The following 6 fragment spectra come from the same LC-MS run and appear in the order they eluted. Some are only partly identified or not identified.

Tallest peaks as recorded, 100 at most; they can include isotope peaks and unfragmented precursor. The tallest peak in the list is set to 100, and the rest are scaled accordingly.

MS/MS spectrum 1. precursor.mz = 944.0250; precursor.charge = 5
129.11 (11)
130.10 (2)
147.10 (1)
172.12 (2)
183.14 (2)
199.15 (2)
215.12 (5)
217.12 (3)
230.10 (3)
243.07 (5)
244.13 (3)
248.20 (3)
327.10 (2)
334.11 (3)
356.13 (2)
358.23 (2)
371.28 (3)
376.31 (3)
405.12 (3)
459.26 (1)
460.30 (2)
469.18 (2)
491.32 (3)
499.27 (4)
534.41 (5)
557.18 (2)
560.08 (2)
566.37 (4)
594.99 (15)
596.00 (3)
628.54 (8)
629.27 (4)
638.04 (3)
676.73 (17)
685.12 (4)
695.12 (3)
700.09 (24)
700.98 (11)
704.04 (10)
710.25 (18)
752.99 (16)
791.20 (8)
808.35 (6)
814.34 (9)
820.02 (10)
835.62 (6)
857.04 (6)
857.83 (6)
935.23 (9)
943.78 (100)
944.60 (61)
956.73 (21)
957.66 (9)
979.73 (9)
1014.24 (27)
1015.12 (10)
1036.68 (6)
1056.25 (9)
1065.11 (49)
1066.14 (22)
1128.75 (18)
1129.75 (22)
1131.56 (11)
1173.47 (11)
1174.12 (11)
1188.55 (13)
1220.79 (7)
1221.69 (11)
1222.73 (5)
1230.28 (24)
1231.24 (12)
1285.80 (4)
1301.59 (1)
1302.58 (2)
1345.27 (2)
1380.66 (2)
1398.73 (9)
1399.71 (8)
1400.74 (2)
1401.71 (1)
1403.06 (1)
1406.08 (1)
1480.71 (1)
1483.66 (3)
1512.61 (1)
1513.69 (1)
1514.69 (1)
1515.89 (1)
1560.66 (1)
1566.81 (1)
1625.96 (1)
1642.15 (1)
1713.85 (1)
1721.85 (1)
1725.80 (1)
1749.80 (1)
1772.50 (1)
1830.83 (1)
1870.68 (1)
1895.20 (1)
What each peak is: no assignments
Best match: unknown

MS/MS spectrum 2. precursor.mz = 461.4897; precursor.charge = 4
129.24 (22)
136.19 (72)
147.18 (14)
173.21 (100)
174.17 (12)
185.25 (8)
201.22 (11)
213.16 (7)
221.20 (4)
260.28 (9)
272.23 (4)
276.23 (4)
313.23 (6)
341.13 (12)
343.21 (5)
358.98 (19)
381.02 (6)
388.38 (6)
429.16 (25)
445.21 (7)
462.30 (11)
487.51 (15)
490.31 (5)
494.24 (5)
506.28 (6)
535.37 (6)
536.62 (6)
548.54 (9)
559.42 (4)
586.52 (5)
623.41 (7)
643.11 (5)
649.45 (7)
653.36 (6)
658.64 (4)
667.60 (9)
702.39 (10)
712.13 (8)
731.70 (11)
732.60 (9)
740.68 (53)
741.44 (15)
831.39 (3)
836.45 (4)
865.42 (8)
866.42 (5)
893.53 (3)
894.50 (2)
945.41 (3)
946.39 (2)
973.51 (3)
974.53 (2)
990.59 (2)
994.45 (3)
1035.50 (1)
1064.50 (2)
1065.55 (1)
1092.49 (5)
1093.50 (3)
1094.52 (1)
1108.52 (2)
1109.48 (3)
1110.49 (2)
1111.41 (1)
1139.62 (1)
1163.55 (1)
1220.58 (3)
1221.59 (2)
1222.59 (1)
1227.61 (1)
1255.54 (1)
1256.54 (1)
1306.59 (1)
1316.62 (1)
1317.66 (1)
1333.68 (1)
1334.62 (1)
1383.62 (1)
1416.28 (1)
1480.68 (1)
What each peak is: no assignments
Best match: unknown

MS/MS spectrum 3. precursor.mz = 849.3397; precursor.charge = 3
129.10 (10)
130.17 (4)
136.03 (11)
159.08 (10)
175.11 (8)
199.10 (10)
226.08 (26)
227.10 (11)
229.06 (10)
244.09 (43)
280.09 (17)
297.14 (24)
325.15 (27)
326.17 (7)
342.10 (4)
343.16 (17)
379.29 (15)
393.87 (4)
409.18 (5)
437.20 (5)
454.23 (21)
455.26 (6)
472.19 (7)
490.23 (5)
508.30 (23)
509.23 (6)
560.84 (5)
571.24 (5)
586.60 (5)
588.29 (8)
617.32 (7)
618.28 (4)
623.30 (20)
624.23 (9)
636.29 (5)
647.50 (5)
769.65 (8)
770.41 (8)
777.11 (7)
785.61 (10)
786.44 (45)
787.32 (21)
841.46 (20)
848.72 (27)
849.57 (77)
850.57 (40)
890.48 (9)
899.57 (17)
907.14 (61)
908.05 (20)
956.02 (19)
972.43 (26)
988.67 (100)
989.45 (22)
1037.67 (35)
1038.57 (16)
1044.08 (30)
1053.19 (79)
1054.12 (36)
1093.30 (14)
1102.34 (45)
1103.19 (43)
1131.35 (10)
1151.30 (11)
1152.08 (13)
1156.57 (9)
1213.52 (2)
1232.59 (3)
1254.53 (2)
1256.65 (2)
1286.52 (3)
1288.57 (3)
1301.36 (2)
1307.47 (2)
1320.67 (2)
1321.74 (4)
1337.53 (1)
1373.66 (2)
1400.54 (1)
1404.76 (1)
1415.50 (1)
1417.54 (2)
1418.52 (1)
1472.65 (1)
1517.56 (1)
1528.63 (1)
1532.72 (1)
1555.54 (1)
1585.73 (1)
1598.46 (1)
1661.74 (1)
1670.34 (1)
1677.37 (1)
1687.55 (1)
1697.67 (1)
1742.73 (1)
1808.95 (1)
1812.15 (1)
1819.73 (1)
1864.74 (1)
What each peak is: no assignments
Best match: unidentified

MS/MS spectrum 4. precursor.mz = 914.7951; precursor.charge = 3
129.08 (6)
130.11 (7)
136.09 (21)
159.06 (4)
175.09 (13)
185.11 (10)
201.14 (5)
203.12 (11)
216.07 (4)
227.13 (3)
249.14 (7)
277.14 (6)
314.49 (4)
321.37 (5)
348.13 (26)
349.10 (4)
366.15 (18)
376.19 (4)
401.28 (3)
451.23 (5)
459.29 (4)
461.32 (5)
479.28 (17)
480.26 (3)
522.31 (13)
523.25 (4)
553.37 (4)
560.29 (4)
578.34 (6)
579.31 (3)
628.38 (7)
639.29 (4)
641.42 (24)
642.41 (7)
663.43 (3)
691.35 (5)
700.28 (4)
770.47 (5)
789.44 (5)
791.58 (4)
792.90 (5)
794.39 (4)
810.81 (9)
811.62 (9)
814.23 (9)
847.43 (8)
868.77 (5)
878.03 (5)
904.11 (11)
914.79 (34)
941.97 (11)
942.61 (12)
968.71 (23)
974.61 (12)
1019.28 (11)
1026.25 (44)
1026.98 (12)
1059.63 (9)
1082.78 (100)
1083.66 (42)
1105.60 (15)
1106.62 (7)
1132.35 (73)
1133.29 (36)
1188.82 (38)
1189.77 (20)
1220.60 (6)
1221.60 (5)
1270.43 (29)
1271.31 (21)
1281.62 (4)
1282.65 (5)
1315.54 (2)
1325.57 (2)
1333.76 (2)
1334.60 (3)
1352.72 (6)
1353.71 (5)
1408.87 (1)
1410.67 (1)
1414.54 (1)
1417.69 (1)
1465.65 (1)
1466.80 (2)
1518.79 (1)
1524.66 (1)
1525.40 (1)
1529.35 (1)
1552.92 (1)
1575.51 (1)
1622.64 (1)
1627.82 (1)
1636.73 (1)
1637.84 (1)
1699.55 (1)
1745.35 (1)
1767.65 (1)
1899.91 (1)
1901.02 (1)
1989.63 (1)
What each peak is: no assignments
Best match: unidentified

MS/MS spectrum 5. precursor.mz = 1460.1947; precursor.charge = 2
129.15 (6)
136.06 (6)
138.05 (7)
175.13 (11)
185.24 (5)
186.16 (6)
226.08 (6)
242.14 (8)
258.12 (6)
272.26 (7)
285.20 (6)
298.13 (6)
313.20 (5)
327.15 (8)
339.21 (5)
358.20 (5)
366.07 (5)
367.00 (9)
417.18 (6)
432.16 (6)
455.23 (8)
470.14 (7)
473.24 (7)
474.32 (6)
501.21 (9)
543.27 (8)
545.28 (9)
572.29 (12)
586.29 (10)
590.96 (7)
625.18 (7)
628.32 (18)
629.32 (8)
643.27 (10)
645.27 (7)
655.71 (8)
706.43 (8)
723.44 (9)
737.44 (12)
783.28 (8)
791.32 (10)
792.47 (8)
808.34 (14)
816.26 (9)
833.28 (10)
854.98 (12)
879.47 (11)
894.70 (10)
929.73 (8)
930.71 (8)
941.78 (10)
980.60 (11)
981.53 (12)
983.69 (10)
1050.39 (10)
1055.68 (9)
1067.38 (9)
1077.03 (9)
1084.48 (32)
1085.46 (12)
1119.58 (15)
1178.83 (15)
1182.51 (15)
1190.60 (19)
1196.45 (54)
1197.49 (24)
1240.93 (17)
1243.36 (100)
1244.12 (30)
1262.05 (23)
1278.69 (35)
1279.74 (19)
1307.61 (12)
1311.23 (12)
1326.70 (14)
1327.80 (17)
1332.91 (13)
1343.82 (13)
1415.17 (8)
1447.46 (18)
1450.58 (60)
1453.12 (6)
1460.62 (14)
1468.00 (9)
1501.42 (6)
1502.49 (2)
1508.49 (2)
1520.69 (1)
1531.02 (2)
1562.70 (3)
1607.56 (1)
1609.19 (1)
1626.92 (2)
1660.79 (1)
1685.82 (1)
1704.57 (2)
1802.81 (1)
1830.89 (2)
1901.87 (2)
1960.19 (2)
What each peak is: no assignments
Best match: unknown

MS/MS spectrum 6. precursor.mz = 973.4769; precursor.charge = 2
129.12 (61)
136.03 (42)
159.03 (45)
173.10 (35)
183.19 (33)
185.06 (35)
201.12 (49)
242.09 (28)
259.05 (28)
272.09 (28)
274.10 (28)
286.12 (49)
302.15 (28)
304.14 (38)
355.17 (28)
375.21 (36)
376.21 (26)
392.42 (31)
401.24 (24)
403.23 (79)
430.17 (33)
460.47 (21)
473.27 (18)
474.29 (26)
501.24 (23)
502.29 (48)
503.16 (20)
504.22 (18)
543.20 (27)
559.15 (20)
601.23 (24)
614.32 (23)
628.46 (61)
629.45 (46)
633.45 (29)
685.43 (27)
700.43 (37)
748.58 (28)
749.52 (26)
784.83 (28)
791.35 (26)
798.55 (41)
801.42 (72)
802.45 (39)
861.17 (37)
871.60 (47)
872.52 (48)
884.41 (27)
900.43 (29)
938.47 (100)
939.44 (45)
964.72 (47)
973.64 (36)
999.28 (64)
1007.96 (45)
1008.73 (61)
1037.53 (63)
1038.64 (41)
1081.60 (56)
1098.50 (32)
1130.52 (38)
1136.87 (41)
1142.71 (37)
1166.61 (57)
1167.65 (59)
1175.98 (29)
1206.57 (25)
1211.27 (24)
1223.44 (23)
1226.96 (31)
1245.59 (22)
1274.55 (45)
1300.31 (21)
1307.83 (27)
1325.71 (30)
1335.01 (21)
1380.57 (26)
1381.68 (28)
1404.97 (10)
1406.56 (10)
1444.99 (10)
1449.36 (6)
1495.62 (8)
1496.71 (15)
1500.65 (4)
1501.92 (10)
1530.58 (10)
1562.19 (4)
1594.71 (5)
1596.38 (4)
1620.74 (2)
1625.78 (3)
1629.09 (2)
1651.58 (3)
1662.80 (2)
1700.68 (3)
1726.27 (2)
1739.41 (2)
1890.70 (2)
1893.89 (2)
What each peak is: [(801.42, "y7"), (938.47, "y8"), (700.43, "y13(2+)"), (1500.65, "y14"), (1700.68, "y16"), (159.03, "b2"), (375.21, "b4"), (1496.71, "b15"), (900.43, "b18(2+)"), (129.12, "y1-18"), (1381.68, "y13-18"), (964.72, "p-18(2+)"), (802.45, "y7 iso1"), (939.44, "y8 iso1")]
Best match: ASSEATVAFSGHHTLLSCK
How sure: less likely

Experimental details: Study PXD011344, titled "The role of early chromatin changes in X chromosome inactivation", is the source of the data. The sample was sourced from Mus musculus. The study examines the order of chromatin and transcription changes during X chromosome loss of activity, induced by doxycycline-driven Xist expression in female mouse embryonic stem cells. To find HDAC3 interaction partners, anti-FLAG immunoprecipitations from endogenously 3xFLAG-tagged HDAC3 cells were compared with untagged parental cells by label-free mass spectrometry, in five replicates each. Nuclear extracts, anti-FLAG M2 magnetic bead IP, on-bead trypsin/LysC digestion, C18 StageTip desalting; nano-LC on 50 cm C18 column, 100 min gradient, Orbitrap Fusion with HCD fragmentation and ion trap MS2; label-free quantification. Conditions of this sample: strain: TX1072 female embryonic stem cell line or derived clone; material: embryonic stem cell nuclear extract; extract: anti-FLAG immunoprecipitation, on-bead digest. Enzyme: trypsin. Instrument used: Orbitrap Fusion. Fragmentation used: HCD. Low-resolution MS/MS; allow 0.5 m/z on fragment masses.